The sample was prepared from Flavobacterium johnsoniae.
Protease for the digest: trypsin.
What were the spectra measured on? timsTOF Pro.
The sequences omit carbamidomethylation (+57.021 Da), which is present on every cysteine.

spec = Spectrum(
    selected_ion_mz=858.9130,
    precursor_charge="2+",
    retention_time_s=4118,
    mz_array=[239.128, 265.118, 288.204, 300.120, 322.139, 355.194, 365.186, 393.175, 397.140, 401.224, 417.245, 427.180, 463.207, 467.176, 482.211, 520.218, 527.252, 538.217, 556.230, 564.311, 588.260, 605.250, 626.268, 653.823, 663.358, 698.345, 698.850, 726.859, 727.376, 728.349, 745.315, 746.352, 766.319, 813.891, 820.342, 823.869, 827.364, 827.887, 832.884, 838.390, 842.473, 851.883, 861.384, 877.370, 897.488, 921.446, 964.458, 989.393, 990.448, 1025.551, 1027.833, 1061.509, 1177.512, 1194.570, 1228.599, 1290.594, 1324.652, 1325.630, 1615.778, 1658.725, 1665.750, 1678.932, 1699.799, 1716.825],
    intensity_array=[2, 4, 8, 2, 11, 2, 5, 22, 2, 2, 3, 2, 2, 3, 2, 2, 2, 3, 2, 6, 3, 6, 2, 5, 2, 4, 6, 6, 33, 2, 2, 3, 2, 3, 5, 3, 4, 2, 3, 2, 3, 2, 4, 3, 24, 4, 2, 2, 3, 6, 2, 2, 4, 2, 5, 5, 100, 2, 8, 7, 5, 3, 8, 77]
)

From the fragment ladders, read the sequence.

The 2+ precursor ion, m/z 858.9130, has neutral mass 1715.811 Da.

y ions: C-terminus first, starting mass water plus a proton (19.018):
y2 288.204: +269.186 = tentatively L/I + R, order unknown
y3 417.245: +129.041 = E
y4 564.311: +147.066 = F
y5 727.376: +163.065 = Y
y7 897.488: +170.112 = tentatively A + V, or G + L/I, order unknown
y8 1025.551: +128.063 = Q
y? 1324.652: +299.101 = an open gap
y? 1615.778: +291.126 = tentatively Q + Y, order unknown
MH+ - last y ion: 101.04 = T

b ladder, read from the N-terminal end, beginning with a proton (1.007):
b2 265.118: +264.111 = tentatively T + Y, order unknown
b3 322.139: +57.021 = G
b4 393.175: +71.036 = A
b6 605.250: +212.075 = tentatively D + P, order unknown
b8 820.342: +215.092 = tentatively N + T, or Q + S, order unknown
b9 877.370: +57.028 = G
b10 990.448: +113.078 = L/I

Joining the ladders at b 265.118 and y 1615.778: 163.07 = Y
Joining the ladders at b 605.250 and y 1025.551: 87.03 = S

Reading, N- to C-terminus: TYGA[gap 212.075]SQGLYFE[gap 269.186] (unresolved stretches are given as masses). Each L may be isoleucine.

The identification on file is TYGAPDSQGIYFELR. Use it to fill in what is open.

- PD: calculated 212.080, observed 212.075
- LR: calculated 269.185, observed 269.186
Calculated mass 1715.816 Da; observed 1715.811 Da.

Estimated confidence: 99%
Fragment ions: 265.118 -> b_2, 288.204 -> y_2, 300.120 -> PDS internal, 322.139 -> b_3, 393.175 -> b_4, 417.245 -> y_3, 564.311 -> y_4, 605.250 -> b_6, 653.823 -> y_11-H2O++, 698.345 -> y_12++, 698.850 -> y_12++ iso1, 726.859 -> y_13++, 727.376 -> y_5, 820.342 -> b_8, 877.370 -> b_9, 897.488 -> y_7, 990.448 -> b_10, 1025.551 -> y_8, 1324.652 -> y_11, 1615.778 -> y_14, 1716.825 -> precursor